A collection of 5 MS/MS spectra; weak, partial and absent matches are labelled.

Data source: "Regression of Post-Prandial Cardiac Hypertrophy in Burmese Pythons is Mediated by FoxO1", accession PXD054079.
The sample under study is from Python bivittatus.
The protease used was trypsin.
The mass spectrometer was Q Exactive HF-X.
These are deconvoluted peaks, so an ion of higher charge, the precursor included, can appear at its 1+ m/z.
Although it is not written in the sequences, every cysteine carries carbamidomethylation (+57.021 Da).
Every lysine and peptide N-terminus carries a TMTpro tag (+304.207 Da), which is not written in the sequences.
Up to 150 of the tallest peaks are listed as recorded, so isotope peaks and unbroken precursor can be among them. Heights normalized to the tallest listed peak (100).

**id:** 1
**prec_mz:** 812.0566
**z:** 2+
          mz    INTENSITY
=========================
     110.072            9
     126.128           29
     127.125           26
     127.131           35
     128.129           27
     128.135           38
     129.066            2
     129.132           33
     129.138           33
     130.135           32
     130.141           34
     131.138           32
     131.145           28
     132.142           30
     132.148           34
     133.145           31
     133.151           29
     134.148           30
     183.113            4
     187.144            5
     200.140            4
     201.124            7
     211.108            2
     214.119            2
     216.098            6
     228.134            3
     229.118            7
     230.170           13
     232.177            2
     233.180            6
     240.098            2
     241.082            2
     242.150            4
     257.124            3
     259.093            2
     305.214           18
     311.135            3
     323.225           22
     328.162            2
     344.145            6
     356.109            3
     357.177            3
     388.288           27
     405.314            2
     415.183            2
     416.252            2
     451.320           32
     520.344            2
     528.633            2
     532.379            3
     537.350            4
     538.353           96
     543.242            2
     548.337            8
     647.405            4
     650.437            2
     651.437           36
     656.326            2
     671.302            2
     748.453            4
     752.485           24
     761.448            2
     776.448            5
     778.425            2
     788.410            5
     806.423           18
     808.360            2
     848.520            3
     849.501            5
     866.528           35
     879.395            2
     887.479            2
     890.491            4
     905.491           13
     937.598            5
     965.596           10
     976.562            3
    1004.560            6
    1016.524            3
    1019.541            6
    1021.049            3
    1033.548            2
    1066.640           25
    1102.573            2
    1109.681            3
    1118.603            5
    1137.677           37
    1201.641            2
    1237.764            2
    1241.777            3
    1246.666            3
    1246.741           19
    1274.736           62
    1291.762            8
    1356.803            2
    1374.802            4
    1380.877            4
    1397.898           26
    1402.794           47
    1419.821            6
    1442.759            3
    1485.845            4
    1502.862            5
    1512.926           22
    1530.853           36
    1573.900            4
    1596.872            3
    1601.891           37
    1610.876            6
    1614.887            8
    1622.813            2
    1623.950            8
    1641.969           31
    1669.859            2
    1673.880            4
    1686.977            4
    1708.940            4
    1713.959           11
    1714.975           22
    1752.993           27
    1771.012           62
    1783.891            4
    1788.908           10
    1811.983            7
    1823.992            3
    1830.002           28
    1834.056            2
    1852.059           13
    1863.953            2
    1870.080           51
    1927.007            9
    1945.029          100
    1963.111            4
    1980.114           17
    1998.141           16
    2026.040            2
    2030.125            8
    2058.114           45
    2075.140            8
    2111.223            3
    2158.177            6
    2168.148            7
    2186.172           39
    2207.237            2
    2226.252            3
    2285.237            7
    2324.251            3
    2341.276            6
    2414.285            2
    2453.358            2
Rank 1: no reliable match
Neutral mass: 1622.099 Da

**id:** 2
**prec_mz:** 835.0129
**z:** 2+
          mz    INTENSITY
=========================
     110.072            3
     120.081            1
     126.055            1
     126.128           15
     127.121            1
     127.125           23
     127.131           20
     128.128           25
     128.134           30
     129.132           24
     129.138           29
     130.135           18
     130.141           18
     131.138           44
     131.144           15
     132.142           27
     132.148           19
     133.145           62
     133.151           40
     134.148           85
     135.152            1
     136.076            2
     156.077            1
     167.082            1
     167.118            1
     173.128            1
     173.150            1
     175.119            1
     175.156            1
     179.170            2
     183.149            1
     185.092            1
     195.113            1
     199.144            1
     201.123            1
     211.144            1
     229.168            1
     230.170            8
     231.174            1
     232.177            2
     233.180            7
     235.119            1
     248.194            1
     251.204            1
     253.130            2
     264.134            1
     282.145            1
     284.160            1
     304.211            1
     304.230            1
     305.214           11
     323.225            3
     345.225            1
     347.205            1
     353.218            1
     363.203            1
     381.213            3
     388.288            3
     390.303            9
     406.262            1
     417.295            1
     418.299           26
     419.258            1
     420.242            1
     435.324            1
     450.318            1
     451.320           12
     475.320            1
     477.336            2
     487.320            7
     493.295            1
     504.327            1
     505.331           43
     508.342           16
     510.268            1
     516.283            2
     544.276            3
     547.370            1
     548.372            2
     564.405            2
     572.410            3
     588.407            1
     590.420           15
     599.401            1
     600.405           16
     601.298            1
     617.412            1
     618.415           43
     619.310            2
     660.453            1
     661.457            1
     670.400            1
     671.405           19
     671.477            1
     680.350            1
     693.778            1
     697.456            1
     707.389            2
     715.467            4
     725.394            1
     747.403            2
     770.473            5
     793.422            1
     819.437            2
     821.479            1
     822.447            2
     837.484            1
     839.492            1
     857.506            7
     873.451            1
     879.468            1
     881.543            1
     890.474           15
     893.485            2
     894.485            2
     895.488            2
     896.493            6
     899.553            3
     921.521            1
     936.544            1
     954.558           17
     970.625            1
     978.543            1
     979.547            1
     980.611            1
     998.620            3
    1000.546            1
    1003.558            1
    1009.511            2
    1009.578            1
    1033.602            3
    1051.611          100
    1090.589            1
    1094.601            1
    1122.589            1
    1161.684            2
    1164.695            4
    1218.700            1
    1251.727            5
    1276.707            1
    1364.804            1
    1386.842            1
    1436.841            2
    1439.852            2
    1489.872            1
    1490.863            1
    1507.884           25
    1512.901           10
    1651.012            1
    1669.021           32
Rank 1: none found
Neutral mass: 1668.011 Da

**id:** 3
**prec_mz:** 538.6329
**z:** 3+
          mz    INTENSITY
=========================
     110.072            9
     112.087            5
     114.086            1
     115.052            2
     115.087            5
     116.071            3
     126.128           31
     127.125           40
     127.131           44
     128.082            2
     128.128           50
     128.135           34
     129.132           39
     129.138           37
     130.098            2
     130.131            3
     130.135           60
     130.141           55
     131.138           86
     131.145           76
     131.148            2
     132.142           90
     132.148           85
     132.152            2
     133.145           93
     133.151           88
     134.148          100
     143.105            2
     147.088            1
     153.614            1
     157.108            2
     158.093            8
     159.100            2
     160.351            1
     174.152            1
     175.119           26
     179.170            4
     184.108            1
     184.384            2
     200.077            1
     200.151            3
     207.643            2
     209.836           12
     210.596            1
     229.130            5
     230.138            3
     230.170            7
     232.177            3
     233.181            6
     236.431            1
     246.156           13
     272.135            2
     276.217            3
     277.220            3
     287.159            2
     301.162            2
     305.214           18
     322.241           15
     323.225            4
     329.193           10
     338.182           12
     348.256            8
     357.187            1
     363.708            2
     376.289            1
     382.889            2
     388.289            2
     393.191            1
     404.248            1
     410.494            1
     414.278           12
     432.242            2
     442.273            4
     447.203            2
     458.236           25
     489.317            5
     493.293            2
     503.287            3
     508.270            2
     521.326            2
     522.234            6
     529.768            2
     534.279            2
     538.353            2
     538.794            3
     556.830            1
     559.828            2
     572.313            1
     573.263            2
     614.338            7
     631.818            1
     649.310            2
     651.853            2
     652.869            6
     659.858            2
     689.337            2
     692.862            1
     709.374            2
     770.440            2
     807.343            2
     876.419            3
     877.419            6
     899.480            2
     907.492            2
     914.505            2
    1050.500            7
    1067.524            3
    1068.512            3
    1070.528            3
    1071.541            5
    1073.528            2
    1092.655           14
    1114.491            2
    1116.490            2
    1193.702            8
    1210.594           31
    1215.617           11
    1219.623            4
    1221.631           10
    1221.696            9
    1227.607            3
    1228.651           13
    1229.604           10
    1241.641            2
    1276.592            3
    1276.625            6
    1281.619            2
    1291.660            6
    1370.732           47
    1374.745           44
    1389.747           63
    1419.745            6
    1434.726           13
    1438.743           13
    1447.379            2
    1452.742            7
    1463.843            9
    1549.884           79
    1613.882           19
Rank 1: not identified
Neutral mass: 1612.877 Da

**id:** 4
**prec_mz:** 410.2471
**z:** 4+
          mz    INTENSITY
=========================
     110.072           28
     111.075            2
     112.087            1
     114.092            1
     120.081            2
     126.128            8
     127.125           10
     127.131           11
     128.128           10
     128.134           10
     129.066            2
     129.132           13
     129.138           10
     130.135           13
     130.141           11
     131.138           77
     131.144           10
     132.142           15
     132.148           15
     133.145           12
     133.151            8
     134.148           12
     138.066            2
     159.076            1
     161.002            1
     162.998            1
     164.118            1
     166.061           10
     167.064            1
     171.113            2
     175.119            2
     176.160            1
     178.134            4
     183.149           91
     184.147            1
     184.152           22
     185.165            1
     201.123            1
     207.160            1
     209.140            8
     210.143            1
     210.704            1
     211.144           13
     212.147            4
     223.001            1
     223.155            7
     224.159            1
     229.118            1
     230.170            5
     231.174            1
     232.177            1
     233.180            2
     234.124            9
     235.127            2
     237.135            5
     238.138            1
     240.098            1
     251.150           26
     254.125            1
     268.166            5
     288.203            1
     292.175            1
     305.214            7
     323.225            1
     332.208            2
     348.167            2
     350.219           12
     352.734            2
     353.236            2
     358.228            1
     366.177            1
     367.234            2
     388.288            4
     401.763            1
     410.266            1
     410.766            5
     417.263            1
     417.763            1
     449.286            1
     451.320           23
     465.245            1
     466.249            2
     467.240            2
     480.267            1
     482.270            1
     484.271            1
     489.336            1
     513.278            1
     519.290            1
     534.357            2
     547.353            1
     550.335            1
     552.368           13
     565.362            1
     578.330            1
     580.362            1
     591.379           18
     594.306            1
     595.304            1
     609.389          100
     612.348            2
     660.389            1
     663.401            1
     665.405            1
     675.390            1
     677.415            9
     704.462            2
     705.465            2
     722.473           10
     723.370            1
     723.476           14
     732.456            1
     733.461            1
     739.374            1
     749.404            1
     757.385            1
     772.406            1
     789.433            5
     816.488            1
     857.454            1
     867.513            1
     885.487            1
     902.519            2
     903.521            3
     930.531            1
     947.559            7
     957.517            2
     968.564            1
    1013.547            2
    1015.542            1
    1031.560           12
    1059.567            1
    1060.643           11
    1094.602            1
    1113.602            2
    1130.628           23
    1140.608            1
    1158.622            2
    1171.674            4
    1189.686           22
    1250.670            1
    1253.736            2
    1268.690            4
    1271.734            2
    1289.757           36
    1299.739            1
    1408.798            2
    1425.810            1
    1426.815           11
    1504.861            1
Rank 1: CIIPNERK
Est. probability: 90%
Modified residues: only the fixed ones; Elemental formula: C59[13C]14H126N16[15N]4O19S; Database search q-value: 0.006; Neutral mass: 1636.959 Da; Residues the ladder does not order: P4-E6
Annotated peaks:
R-NH3 immonium 112.087
tag reporter 126.128
tag reporter 127.125
tag reporter 127.131
tag reporter 128.128
tag reporter 128.134
tag reporter 129.132
tag reporter 129.138
tag reporter 130.135
tag reporter 130.141
tag reporter 131.138
tag reporter 131.144
tag reporter 132.142
tag reporter 132.148
tag reporter 133.145
tag reporter 133.151
tag reporter 134.148
whole tag 305.214
y(1) 451.320
b(1) 465.245
a(2) 550.335
b(2) 578.330
b(5)-NH3 885.487
y(5)-NH3 930.531
y(5) 947.559
b(6)-H2O 1013.547
b(6) 1031.560
y(6) 1060.643

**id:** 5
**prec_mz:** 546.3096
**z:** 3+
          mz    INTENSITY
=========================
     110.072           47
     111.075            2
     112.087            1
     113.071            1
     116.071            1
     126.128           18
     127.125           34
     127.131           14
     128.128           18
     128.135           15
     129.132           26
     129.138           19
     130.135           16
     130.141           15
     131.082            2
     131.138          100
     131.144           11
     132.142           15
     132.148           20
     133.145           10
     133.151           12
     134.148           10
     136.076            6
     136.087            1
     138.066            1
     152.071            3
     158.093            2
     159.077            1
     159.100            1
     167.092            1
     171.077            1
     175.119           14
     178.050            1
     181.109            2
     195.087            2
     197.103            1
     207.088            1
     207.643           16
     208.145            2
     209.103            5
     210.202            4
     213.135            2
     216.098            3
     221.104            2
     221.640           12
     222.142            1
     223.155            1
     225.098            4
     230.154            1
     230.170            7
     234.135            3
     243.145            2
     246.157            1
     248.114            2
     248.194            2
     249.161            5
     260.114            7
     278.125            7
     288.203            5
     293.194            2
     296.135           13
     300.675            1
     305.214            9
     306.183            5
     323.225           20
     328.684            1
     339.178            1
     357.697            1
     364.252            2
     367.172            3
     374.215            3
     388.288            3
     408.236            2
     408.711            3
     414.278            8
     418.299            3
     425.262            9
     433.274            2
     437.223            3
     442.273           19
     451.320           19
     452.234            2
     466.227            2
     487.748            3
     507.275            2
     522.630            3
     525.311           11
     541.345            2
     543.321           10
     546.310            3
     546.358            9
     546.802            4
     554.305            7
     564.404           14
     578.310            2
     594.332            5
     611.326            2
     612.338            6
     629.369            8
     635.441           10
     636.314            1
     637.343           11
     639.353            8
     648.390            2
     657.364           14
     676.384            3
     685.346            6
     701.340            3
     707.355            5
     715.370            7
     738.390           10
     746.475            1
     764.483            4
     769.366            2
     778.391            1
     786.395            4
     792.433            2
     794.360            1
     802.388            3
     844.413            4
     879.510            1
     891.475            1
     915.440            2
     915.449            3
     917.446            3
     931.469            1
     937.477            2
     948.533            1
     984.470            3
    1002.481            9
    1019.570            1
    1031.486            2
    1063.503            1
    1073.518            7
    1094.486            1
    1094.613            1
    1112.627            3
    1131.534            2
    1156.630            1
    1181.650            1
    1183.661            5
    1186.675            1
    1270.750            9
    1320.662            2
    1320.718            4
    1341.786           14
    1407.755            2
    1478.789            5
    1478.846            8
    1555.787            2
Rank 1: ASHASDEALK
Est. probability: 80%
Neutral mass: 1635.907 Da
Annotated peaks:
H immonium 110.072
H immonium isotope 111.075
tag reporter 126.128
tag reporter 127.125
tag reporter 127.131
tag reporter 128.128
tag reporter 128.135
tag reporter 129.132
tag reporter 129.138
tag reporter 130.135
tag reporter 130.141
tag reporter 131.138
tag reporter 131.144
tag reporter 132.142
tag reporter 132.148
tag reporter 133.145
tag reporter 133.151
tag reporter 134.148
internal SHA-H2O 278.125
internal SHA 296.135
b(3)++ 300.675
whole tag 305.214
b(6)++ 437.223
y(1) 451.320
prec+++ 546.310
y(2) 564.404
y(3) 635.441
y(4)-H2O 746.475
y(4) 764.483
y(5) 879.510
y(6)-H2O 948.533
b(7)-H2O 984.470
b(7) 1002.481
y(7)-H2O 1019.570
b(8) 1073.518
y(8)-H2O 1156.630